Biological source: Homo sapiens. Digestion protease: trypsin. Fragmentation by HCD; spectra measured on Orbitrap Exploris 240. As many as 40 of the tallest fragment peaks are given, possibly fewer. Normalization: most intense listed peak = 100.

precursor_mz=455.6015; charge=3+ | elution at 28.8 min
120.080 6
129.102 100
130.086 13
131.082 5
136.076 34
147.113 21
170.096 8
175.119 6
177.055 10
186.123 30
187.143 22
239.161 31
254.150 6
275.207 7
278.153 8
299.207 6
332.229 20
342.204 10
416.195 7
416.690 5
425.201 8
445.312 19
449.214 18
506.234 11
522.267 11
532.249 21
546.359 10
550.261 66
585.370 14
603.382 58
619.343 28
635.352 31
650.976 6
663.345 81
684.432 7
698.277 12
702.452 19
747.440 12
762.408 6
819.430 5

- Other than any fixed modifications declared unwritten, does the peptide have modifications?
  No, none to report.

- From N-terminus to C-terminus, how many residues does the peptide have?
  Length: 12 residues.

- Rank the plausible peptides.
  #1 RYETLVGTIGKK: high, 99%

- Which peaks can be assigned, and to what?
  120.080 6 none
129.102 100 y1-H2O
130.086 13 y1-NH3
131.082 5 none
136.076 34 immonium Y
147.113 21 y1
170.096 8 none
175.119 6 none
177.055 10 none
186.123 30 internal GK
187.143 22 none
239.161 31 none
254.150 6 none
275.207 7 y2
278.153 8 none
299.207 6 internal IGK
332.229 20 y3
342.204 10 none
416.195 7 none
416.690 5 none
425.201 8 none
445.312 19 y4
449.214 18 b3
506.234 11 none
522.267 11 a4
532.249 21 b4-H2O
546.359 10 y5
550.261 66 b4
585.370 14 y6-H2O
603.382 58 y6
619.343 28 none
635.352 31 a5
650.976 6 none
663.345 81 b5
684.432 7 none
698.277 12 none
702.452 19 y7
747.440 12 none
762.408 6 b6
819.430 5 b7